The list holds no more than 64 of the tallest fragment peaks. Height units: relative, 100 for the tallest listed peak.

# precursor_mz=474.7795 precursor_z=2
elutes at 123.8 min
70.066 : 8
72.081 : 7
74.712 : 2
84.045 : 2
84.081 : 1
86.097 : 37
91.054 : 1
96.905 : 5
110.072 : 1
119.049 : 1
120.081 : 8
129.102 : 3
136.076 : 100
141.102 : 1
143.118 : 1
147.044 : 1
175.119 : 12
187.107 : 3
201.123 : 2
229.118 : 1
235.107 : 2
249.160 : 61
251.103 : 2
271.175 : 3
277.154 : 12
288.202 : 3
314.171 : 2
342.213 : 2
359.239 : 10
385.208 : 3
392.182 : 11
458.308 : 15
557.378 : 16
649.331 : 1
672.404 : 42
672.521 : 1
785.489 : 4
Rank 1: YLDVVAIR
Estimated confidence: confident, 99%
Modifications: none | Elemental formula: C44H73N11O12 | Explained intensity: 88% | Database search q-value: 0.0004 | Protein: Ornithine carbamoyltransferase (NIES30_25595, A0A1U7IXW0) | Protein positions: 98-105 | Measured neutral mass: 947.544 Da
Peak annotations:
70.066 : 8 ?
72.081 : 7 immonium V
74.712 : 2 ?
84.045 : 2 ?
84.081 : 1 ?
86.097 : 37 immonium L/I
91.054 : 1 ?
96.905 : 5 ?
110.072 : 1 ?
119.049 : 1 ?
120.081 : 8 ?
129.102 : 3 ?
136.076 : 100 immonium Y
141.102 : 1 ?
143.118 : 1 ?
147.044 : 1 ?
175.119 : 12 y1
187.107 : 3 ?
201.123 : 2 internal-LD-CO
229.118 : 1 internal-LD
235.107 : 2 ?
249.160 : 61 a2
251.103 : 2 ?
271.175 : 3 y2-NH3
277.154 : 12 b2
288.202 : 3 y2
314.171 : 2 internal-DVV
342.213 : 2 y3-NH3
359.239 : 10 y3
385.208 : 3 internal-DVVA
392.182 : 11 b3
458.308 : 15 y4
557.378 : 16 y5
649.331 : 1 ?
672.404 : 42 y6
672.521 : 1 ?
785.489 : 4 y7

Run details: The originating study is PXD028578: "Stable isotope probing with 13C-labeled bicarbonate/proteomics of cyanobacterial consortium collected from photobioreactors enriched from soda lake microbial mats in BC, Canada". Sample organism: Phormidium sp. OSCR. Sample conditions: material: cell pellet; treatment: 13C-bicarbonate (2% 13C); setting: stirred photobioreactor, 16:8 h light:dark. Enzymatic digestion was performed using trypsin. The mass spectrometer used was Q Exactive, with HCD as the fragmentation method.